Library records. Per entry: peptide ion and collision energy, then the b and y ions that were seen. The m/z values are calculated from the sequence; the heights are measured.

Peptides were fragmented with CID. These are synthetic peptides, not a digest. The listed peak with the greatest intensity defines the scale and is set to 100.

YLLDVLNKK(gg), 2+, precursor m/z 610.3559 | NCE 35
(943.557, 100) y7
(830.473, 97) y6
(503.294, 79) y3
(277.155, 65) b2
(715.446, 57) y5
(616.378, 50) y4
(505.266, 40) b4
(831.461, 36) b7
(472.282, 34) y7^2
(389.251, 29) y2
(390.239, 26) b3
(261.156, 24) y1
(717.418, 24) b6
(959.556, 24) b8
(528.824, 13) y8^2
(604.334, 7) b5
(415.740, 5) y6^2
(480.282, 4) b8^2
(358.227, 3) y5^2
(1056.641, 2) y8

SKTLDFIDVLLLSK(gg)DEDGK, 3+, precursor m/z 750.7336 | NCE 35
(892.401, 100) y7
(1018.033, 98) y17^2
(1019.541, 66) b9
(1005.485, 61) y8
(805.445, 48) b7
(563.231, 39) y5
(967.509, 32) y16^2
(1024.033, 32) b17^2
(1132.625, 30) b10
(853.454, 29) y14^2
(1245.709, 24) b11
(545.293, 21) b5
(1118.569, 21) y9
(910.967, 19) y15^2
(503.246, 18) y8^2
(566.816, 16) b10^2
(319.161, 15) y3
(448.204, 15) y4
(559.788, 15) y9^2
(920.472, 15) b8
(844.485, 14) b14^2
(623.358, 13) b11^2
(723.416, 13) b13^2
(901.999, 13) b15^2
(966.520, 13) b16^2
(446.704, 12) y7^2
(430.266, 11) b4
(665.864, 11) y11^2
(1358.793, 10) b12
(510.274, 8) b9^2
(616.330, 8) y10^2
(692.361, 8) b6
(1231.653, 8) y10
(216.134, 5) b2
(679.900, 5) b12^2
(403.226, 4) b7^2
(779.920, 4) y13^2
(1052.544, 4) b18^2
(1445.825, 4) b13
(317.182, 3) b3
(460.740, 3) b8^2
(1330.721, 2) y11

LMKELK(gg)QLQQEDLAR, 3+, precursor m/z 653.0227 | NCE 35
(731.368, 100) y6
(857.491, 78) b6
(615.353, 72) b5
(613.850, 71) b9^2
(859.427, 71) y7
(603.310, 52) y5
(549.821, 33) b8^2
(474.267, 30) y4
(550.788, 30) y9^2
(671.857, 23) y10^2
(728.399, 20) y11^2
(742.401, 19) b11^2
(799.914, 17) b12^2
(677.879, 14) b10^2
(985.550, 14) b7
(493.279, 13) b7^2
(972.511, 13) y8
(246.156, 12) y2
(359.240, 12) y3
(373.227, 11) b3
(486.759, 11) y8^2
(792.921, 11) y12^2
(922.488, 11) y14^2
(502.269, 10) b4
(891.975, 10) b14^2
(1098.634, 9) b8
(1100.569, 9) y9
(430.217, 8) y7^2
(245.132, 6) b2
(366.188, 6) y6^2
(429.249, 3) b6^2
(302.158, 2) y5^2
(1226.693, 2) b9
(187.117, 1) b3^2
(251.638, 1) b4^2

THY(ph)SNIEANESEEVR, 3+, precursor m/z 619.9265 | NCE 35
(463.176, 100) b7^2
(842.330, 100) b14^2
(498.695, 90) b8^2
(555.716, 84) b9^2
(796.303, 83) b6
(532.273, 81) y4
(925.345, 79) b7
(274.187, 77) y2
(862.390, 77) y7
(588.281, 72) y10^2
(403.230, 62) y3
(748.347, 57) y6
(467.217, 56) y8^2
(933.427, 53) y8
(792.796, 44) b13^2
(996.382, 44) b8
(398.655, 40) b6^2
(663.754, 40) b11^2
(531.739, 29) y9^2
(683.219, 29) b5
(431.699, 27) y7^2
(728.275, 27) b12^2
(569.176, 15) b4
(482.144, 13) b3
(1062.470, 12) y9
(1110.425, 11) b9
(374.677, 10) y6^2
(810.333, 10) y13^2
(310.156, 9) y5^2
(239.114, 8) b2
(175.119, 7) y1
(878.862, 5) y14^2
(241.575, 4) b3^2
(285.091, 3) b4^2
(645.302, 3) y11^2
(688.818, 3) y12^2
(342.113, 2) b5^2

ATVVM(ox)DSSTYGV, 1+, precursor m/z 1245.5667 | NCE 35
(1071.466, 100) b10
(1128.488, 59) b11
(908.403, 27) b9
(633.291, 24) b6
(720.323, 18) b7
(875.345, 16) y8
(974.414, 14) y9
(518.264, 8) b5
(807.355, 6) b8
(728.310, 2) y7

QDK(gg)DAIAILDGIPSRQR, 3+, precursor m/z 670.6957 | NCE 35
(407.238, 100) y7^2
(613.354, 80) y11^2
(705.415, 47) y13^2
(762.928, 34) y14^2
(521.294, 21) y9^2
(577.836, 17) y10^2
(322.185, 10) y5^2
(643.363, 9) y5
(464.752, 7) y8^2
(941.511, 6) y16^2
(883.997, 5) y15^2
(813.469, 4) y7
(486.231, 3) b3
(669.896, 3) y12^2
(785.379, 3) b6
(244.093, 2) b2
(428.712, 2) b7^2
(541.796, 2) b9^2
(546.311, 2) y4
(599.309, 2) b10^2
(601.258, 2) b4
(732.888, 2) b13^2
(776.404, 2) b14^2
(918.484, 2) b16^2
(485.254, 1) b8^2
(756.448, 1) y6
(856.416, 1) b7
(1197.611, 1) b10

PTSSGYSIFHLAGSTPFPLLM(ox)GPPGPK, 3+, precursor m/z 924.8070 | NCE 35
(1266.692, 100) y12
(1022.570, 58) y10
(633.849, 47) y12^2
(511.789, 35) y10^2
(1287.657, 26) y25^2
(1506.722, 20) b15
(875.925, 18) b17^2
(753.865, 15) b15^2
(552.314, 13) y6
(684.373, 12) y13^2
(699.349, 11) y7
(812.433, 10) y8
(990.524, 10) y19^2
(1090.582, 10) y21^2
(1139.564, 10) b22^2
(659.825, 8) b13^2
(1261.621, 8) b12
(631.314, 7) b12^2
(1037.536, 7) b20^2
(1169.639, 7) y11
(1200.625, 7) y23^2
(1511.793, 7) y15
(495.293, 6) y5
(595.796, 6) b11^2
(793.373, 6) b8
(1405.675, 6) b14
(539.254, 5) b10^2
(703.341, 5) b14^2
(848.461, 5) y17^2
(1077.500, 5) b10
(1111.054, 5) b21^2
(1172.114, 5) y22^2
(1190.584, 5) b11
(1318.643, 5) b13
(1367.739, 5) y13
(1750.844, 5) b17
(585.323, 4) y11^2
(756.400, 4) y15^2
(940.441, 4) b9
(980.994, 4) b19^2
(1454.771, 4) y14
(593.257, 3) b6
(791.919, 3) y16^2
(802.391, 3) b16^2
(1244.141, 3) y24^2
(1338.181, 3) y26^2
(398.240, 2) y4
(680.289, 2) b7
(916.990, 2) y18^2
(1265.128, 2) b25^2
(1582.830, 2) y16
(727.889, 1) y14^2

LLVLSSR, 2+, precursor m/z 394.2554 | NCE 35
(561.336, 100) y5
(227.175, 47) b2
(462.267, 34) y4
(326.244, 19) b3
(349.183, 15) y3
(281.171, 8) y5^2
(439.328, 7) b4
(262.151, 3) y2
(674.420, 3) y6
(526.360, 2) b5

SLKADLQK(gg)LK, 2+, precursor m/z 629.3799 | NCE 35
(529.322, 100) y8^2
(929.541, 63) y7
(858.504, 36) y6
(743.477, 24) y5
(400.255, 13) b4
(515.282, 13) b5
(502.335, 11) y3
(1111.647, 10) b9
(1057.636, 9) y8
(585.864, 5) y9^2
(756.425, 5) b7
(998.563, 5) b8
(260.197, 3) y2
(329.218, 3) b3
(556.327, 3) b9^2
(314.687, 2) b6^2
(499.785, 2) b8^2
(201.123, 1) b2
(429.756, 1) y6^2

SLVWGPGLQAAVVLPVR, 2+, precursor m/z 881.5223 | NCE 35
(731.930, 100) y14^2
(1219.752, 53) y12
(1276.774, 46) y13
(484.324, 38) y4
(1278.720, 33) b13
(371.240, 31) y3
(952.594, 31) y9
(583.393, 25) y5
(781.464, 25) y15^2
(682.461, 19) y6
(1391.805, 19) b14
(824.535, 17) y8
(543.293, 14) b5
(610.380, 12) y12^2
(638.890, 12) y13^2
(753.498, 12) y7
(810.451, 12) b8
(1179.652, 12) b12
(486.271, 10) b4
(1080.584, 9) b11
(1462.853, 7) y14
(938.509, 6) b9
(1065.678, 6) y10
(1009.547, 5) b10
(300.192, 4) b3
(1122.699, 2) y11
(1587.926, 2) b16
(697.367, 1) b7